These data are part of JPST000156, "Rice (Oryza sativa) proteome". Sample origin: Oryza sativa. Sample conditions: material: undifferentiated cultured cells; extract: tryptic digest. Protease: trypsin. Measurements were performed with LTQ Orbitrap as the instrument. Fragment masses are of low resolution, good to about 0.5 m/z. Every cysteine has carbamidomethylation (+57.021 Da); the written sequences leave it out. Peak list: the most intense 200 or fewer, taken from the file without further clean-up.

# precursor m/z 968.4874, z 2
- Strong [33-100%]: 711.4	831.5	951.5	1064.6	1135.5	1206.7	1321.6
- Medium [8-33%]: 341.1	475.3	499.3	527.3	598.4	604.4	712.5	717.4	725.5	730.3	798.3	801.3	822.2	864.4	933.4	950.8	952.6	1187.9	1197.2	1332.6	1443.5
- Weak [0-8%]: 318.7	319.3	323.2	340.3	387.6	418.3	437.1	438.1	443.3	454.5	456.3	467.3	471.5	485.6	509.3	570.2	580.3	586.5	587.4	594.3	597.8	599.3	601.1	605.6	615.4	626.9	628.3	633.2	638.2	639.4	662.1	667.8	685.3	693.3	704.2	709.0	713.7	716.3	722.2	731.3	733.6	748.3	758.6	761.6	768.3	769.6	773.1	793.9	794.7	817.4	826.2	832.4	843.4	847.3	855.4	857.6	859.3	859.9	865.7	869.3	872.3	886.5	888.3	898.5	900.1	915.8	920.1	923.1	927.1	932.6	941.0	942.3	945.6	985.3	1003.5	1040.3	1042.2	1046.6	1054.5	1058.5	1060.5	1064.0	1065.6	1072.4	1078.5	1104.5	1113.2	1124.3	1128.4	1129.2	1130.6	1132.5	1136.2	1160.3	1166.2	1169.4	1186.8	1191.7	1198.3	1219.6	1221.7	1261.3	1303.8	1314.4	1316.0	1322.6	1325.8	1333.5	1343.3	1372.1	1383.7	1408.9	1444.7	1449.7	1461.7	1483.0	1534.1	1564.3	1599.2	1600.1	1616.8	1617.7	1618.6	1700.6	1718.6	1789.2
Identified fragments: 319.3 (y3), 418.3 (y4), 475.3 (y5), 604.4 (y6), 717.4 (y7), 864.4 (y8), 951.5 (y9), 1064.6 (y10), 1135.5 (y11), 1206.7 (y12), 1321.6 (y13), 1449.7 (y14), 725.5 (y14(2+)), 831.5 (y16(2+)), 730.3 (b6), 801.3 (b7), 872.3 (b8), 1219.6 (b11), 1332.6 (b12), 1461.7 (b13), 1617.7 (b15), 933.4 (y9-H2O), 1046.6 (y10-H2O), 1303.8 (y13-H2O), 855.4 (b8-NH3), 1054.5 (b10-H2O), 1443.5 (b13-H2O), 731.3 (b6 isotope), 952.6 (y9 isotope), 1065.6 (y10 isotope), 1322.6 (y13 isotope), 1333.5 (b12 isotope), 1618.6 (b15 isotope)
Leading candidate: [-17.0265]-QYPDKDAAISFLEGVTAK (confidence 0.99)
Modified residues: cyclisation to pyroglutamate on the N-terminus
Elemental formula: C88H134N20O29
Calculated monoisotopic mass: 1934.9626 Da
Error: -1.2 ppm
Matched intensity: 48%
Bonds covered: 13 of 17
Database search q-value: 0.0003
From protein: 26S proteasome subunit RPN9b (Os01g0511300, Q7F6U6)
Stretches of unproven order: Q1-Y2, P3-D4, T16-K18